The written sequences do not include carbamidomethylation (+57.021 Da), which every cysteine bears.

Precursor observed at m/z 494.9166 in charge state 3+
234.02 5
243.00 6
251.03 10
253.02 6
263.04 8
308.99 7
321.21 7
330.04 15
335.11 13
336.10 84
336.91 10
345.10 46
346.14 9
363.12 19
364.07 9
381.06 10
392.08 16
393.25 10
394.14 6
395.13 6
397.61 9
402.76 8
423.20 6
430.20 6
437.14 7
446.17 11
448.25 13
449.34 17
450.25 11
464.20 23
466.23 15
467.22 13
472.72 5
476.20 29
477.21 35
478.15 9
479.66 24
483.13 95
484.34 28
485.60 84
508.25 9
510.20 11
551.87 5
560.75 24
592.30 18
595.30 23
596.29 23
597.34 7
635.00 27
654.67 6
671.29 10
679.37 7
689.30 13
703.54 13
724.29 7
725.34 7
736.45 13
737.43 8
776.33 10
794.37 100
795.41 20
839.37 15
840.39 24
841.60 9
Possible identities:
  DHLILSDPQTGMR, probability 99%
Modifications: none | Chemical formula: C62H103N19O21S | Theoretical neutral mass: 1481.7297 Da | Precursor mass error: -1.1 ppm | Intensity explained: 35% | Backbone bonds with an ion: 5 of 12 | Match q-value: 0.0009 | Source protein: Spore germination protein Q (HNR31_001189, A0A7W0BZS3) | Residues: 129-141 | Measured neutral mass: 1481.728 Da
Interpreted peaks: 253.02 = b(2) | 336.10 = y(6)-H2O^2+ | 345.10 = y(6)^2+ or y(3)-H2O | 363.12 = y(3) | 397.61 = b(7)^2+ | 402.76 = y(7)^2+ | 464.20 = y(4) | 510.20 = b(9)^2+ | 551.87 = b(10)-H2O^2+ | 560.75 = b(10)^2+ | 592.30 = y(5) or b(5) | 679.37 = b(6) | 689.30 = y(6) | 776.33 = b(7)-H2O | 794.37 = b(7) | 795.41 = b(7) isotope

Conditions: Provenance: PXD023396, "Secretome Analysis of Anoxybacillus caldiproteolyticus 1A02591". Biological source: Thermaerobacillus caldiproteolyticus. The enzyme used for digestion was trypsin. Fragmentation: CID; instrument: LTQ Orbitrap Elite. Fragment masses are of low resolution, good to about 0.5 m/z.